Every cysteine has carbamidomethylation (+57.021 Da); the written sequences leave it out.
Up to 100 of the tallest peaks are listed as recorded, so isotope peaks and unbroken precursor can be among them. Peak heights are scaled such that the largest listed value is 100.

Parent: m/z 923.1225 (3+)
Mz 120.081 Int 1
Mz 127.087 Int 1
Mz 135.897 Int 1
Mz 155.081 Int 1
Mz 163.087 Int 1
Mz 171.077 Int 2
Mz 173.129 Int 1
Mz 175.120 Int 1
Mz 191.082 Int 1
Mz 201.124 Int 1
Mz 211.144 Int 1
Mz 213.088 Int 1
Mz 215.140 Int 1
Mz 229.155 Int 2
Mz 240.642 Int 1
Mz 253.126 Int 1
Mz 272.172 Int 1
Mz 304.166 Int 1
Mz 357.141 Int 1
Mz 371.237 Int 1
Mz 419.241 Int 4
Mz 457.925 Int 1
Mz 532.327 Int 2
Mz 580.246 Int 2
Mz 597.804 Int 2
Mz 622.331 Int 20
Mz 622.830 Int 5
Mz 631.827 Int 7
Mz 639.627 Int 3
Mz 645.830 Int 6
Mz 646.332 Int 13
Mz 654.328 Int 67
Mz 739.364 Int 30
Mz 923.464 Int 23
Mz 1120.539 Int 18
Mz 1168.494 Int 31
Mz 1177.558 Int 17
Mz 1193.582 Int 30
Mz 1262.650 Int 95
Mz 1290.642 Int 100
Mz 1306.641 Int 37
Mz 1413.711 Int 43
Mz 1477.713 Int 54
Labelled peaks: no assignments
Top candidate: no confident match
Measured neutral mass: 2766.346 Da

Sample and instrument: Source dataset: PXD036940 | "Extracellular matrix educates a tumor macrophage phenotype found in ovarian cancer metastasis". The biological source of the sample is Homo sapiens. Conditions of this sample: clinical group: ovarian cancer metastasis; extract: ECM enrichment, urea solubilization, trypsin digest. Digest: trypsin. Measured on Q Exactive.